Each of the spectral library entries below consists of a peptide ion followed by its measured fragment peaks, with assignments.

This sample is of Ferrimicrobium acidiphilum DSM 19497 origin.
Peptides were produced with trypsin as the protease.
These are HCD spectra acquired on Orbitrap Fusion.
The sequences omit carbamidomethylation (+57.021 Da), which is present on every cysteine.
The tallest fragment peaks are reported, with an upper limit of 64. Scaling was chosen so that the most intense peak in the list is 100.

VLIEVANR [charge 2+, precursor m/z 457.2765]
98.191; 2 | 103.536; 3 | 110.071; 6 | 115.830; 3
129.102; 7 | 136.076; 4 | 137.648; 4 | 173.397; 41
175.119; 9 y1 | 185.165; 61 a2 | 213.160; 39 b2 | 215.139; 10 int. IE-CO
243.133; 11 int. IE | 336.594; 5 | 360.203; 10 y3 | 459.269; 40 y4
588.312; 64 y5 | 671.404; 8 | 687.388; 6 | 701.397; 100 y6
814.476; 17 y7
Certainty: near certain, 99%